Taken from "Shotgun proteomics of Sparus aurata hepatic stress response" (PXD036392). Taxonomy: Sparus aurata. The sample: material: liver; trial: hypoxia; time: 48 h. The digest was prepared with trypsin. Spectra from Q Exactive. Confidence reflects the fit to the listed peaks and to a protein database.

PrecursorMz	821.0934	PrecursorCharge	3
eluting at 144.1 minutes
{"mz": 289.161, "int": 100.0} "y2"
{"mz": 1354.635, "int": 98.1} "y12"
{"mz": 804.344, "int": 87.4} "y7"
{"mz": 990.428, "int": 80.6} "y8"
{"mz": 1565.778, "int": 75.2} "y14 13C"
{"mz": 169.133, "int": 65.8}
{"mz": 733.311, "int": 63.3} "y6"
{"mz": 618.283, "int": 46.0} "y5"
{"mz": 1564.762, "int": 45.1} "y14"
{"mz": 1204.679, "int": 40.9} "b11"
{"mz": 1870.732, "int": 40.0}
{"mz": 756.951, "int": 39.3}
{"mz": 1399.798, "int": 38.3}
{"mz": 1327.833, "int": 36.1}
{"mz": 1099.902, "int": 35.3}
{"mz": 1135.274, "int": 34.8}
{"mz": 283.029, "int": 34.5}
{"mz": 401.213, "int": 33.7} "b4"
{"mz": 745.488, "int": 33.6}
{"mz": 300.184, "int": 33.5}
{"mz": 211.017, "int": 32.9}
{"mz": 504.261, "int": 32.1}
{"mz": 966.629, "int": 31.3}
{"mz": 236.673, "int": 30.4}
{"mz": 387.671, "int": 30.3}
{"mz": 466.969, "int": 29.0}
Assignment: GVFPVLFHPLPAPVWADDVDNR [high]
Molecular formula: C117H169N29O30
Calculated monoisotopic mass: 2460.2590 Da
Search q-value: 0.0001
Protein: Pyruvate kinase (PKLR, A0A671X2R5)
Position in protein: 518-539